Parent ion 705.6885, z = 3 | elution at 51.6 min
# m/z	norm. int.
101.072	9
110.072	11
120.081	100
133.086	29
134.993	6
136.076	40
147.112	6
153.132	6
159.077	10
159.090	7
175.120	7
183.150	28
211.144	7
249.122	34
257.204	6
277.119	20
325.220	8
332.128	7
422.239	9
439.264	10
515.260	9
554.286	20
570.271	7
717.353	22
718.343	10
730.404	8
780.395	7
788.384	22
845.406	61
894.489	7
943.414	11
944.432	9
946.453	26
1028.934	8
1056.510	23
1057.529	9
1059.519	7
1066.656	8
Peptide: FEPIHGDFLLTGAYDNTAK(+6.02)
Probability correct: 0.99
Elemental formula: C91[13C]6H141N23O30
Precursor mass error: +1.0 ppm
Explained intensity: 74%
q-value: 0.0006
Protein: U4/U6 small nuclear ribonucleoprotein Prp4 (Prpf4, Q9DAW6)
Residues: 456-474
Organism: Mus musculus
Order not fixed by the main ion series: F1-E2, P3-F8, T17-A18
Labelled peaks: [(110.072, "H immonium"), (120.081, "F immonium"), (136.076, "Y immonium"), (153.132, "y1"), (159.077, "internal TG"), (183.150, "internal PI-CO"), (211.144, "internal PI"), (249.122, "a2"), (277.119, "b2"), (325.220, "y3"), (422.239, "y4-NH3"), (439.264, "y4"), (554.286, "y5"), (717.353, "y6"), (788.384, "y7"), (845.406, "y8"), (943.414, "b8"), (946.453, "y9"), (1056.510, "b9")]

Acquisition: Organism of origin: Mus musculus. Sample conditions: material: embryonic stem cells; silac mix: Tet1 FLAG IP (light) vs empty vector IP (heavy). The protease here was trypsin. The peptide ions were fragmented by HCD; the mass spectrometer was LTQ Orbitrap Velos.